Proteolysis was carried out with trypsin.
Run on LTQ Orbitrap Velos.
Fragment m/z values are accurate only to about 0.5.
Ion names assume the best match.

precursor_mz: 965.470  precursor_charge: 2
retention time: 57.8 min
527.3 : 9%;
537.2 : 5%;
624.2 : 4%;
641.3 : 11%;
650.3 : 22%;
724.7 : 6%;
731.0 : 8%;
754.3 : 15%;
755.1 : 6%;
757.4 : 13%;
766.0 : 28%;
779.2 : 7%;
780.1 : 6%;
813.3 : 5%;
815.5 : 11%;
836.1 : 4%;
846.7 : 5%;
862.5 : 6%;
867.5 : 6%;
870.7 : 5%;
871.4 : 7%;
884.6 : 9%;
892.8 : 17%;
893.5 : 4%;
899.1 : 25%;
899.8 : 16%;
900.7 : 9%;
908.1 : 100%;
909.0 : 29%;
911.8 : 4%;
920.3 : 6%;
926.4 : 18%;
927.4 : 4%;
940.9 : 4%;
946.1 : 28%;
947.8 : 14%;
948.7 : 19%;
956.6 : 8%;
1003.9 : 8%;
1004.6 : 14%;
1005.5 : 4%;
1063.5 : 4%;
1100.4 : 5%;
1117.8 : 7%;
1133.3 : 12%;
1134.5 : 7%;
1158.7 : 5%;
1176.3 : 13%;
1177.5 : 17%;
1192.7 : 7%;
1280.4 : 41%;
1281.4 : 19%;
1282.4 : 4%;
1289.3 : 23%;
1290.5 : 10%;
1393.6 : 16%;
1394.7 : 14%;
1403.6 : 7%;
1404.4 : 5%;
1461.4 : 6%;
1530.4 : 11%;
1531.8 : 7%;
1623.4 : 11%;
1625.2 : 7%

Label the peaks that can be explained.
754.3  y6
1133.3  y9
1280.4  y10
1393.6  y11
1530.4  y12
766.0  y12++
815.5  y13++
537.2  b5
650.3  b6
926.4  b8
1063.5  b9
1176.3  b10
1289.3  b11
1403.6  b12
624.2  y5-NH3
779.2  b7-H2O
908.1  y15++ or b8-H2O
755.1  y6 iso1
927.4  b8 iso1
1134.5  y9 iso1
1281.4  y10 iso1
1290.5  b11 iso1
1394.7  y11 iso1

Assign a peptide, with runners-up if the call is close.
DGQVHLFEHILNGYC[+57.0215]K [99%]

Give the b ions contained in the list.
b5, b6, b8, b9, b10, b11 and b12.

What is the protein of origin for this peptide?
WD repeat-containing protein 43 (WDR43, Q15061), residues 293 to 308.